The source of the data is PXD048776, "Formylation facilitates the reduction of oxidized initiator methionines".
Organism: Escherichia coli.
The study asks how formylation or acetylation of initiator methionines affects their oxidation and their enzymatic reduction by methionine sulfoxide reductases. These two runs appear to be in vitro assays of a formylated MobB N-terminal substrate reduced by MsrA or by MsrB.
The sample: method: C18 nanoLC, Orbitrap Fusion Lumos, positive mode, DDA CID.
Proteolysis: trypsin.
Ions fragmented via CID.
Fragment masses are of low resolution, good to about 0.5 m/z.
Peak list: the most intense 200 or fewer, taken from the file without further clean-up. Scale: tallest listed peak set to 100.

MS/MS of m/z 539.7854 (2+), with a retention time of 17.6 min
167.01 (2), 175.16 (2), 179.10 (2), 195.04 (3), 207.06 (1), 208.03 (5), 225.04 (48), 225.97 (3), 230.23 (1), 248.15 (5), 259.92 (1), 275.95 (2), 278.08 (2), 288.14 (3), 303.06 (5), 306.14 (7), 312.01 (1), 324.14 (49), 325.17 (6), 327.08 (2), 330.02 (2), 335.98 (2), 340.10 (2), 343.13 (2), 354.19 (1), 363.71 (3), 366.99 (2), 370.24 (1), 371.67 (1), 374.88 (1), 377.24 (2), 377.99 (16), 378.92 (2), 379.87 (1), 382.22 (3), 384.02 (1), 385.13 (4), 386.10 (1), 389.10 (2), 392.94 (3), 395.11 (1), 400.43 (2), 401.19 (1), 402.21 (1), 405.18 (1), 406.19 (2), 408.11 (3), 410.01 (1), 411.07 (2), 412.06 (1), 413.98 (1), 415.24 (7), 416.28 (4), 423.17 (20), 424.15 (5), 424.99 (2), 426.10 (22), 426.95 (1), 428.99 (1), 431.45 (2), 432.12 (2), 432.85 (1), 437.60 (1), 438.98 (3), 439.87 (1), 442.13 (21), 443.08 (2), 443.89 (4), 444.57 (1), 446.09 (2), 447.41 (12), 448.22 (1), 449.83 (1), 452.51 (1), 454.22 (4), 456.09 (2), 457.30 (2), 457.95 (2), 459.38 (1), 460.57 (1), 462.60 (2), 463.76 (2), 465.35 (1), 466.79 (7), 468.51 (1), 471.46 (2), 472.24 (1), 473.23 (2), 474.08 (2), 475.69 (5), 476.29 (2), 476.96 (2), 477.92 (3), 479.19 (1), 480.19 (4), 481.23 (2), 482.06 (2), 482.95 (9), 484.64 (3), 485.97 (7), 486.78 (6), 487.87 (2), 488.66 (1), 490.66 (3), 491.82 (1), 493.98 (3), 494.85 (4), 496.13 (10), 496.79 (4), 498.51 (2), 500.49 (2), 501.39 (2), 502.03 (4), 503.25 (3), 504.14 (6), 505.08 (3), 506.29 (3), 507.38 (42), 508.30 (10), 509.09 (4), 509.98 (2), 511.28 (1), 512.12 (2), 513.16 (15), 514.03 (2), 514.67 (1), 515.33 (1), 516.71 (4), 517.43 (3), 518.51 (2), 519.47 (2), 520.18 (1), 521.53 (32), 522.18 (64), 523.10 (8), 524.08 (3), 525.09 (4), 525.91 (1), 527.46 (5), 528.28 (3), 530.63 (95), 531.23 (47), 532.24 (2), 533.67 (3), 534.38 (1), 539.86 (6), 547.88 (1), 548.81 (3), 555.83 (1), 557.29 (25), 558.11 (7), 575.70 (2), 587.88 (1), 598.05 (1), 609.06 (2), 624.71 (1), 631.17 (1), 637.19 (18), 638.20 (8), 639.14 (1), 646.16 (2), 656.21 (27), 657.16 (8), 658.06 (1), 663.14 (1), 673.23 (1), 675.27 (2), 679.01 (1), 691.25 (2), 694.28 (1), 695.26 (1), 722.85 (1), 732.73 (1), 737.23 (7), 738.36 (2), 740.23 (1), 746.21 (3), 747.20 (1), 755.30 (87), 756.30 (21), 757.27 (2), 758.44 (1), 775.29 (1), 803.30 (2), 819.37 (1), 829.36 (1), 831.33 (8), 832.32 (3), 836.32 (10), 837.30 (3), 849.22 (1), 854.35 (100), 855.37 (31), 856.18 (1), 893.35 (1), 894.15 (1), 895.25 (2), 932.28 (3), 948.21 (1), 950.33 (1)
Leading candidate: SHVVVN(deam)GHTK
Chance of being right: 0.99
Also possible: none
Modified residues: deamidation on N6
Molecular formula: C46H75N15O15
Mass error: -0.4 ppm
Intensity explained: 56%
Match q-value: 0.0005
Protein match: Acyl-[acyl-carrier-protein]--UDP-N-acetylglucosamine O-acyltransferase (lpxA, Q8X8X8)
Protein positions: 46-55
Measured neutral mass: 1077.556 Da
Residues the ladder does not order: none
Ions assigned: 225.04 [b2], 248.15 [y2], 306.14 [b3-H2O], 324.14 [b3], 377.99 [y7^2+], 385.13 [y3], 386.10 [y3 M+1], 423.17 [b4], 442.13 [y4], 443.08 [y4 M+1], 496.13 [y9^2+], 522.18 [b5], 523.10 [b5 M+1], 530.63 [p-H2O^2+], 557.29 [y5], 558.11 [y5 M+1], 637.19 [b6], 656.21 [y6], 657.16 [y6 M+1], 755.30 [y7], 756.30 [y7 M+1], 831.33 [b8], 832.32 [b8 M+1], 836.32 [y8-H2O], 854.35 [y8], 855.37 [y8 M+1], 932.28 [b9]